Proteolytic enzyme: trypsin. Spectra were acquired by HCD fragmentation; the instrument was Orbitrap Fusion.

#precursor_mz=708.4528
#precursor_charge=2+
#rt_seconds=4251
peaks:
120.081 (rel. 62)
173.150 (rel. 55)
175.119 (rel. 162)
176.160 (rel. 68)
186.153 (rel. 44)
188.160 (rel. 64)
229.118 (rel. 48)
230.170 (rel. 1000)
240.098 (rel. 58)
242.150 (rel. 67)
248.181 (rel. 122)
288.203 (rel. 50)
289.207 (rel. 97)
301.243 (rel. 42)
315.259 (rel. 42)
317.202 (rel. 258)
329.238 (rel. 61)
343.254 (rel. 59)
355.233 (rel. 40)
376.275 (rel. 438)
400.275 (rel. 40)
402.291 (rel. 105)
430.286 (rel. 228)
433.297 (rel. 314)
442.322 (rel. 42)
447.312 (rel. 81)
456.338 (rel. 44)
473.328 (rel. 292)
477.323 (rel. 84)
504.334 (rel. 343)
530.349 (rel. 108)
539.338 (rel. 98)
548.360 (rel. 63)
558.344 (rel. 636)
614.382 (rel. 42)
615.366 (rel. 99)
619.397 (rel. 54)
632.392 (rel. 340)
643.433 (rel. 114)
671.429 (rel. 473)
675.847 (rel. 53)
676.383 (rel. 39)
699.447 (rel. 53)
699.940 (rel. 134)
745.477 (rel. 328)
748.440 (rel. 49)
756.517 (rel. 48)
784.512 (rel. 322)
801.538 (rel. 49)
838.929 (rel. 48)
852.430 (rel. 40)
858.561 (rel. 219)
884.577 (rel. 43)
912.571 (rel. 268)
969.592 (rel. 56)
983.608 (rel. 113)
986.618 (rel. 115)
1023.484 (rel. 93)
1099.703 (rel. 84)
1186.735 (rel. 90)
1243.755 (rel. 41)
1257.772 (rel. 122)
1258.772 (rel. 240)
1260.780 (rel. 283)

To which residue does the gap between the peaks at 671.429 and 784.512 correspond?
A gap of 113.083 fits leucine or isoleucine (L/I), residue mass 113.084.

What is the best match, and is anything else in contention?
[TMT6plex]-SLQLLQAGK[TMT6plex]
Confidence: 99%

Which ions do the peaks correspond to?
230.170 = tag ion, 242.150 = internal LQ, 289.207 = a1, 317.202 = b1, 355.233 = internal LQL, 376.275 = y1, 402.291 = a2, 430.286 = b2, 433.297 = y2, 504.334 = y3, 530.349 = a3, 558.344 = b3, 614.382 = y4-18, 615.366 = y4-17, 632.392 = y4, 643.433 = a4, 671.429 = b4, 699.447 = prec-18(2+), 699.940 = prec-17(2+), 745.477 = y5, 756.517 = a5, 784.512 = b5, 858.561 = y6, 884.577 = a6, 912.571 = b6, 969.592 = y7-17, 983.608 = b7, 986.618 = y7, 1099.703 = y8

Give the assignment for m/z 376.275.
m/z 376.275 is labelled y1, which refers to the last residue (K), charge 1+.

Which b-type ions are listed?
b1, b2, b3, b4, b5, b6 and b7.

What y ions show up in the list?
y1, y2, y3, y4, y5, y6, y7 and y8.

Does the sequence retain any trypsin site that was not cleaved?
No site was missed.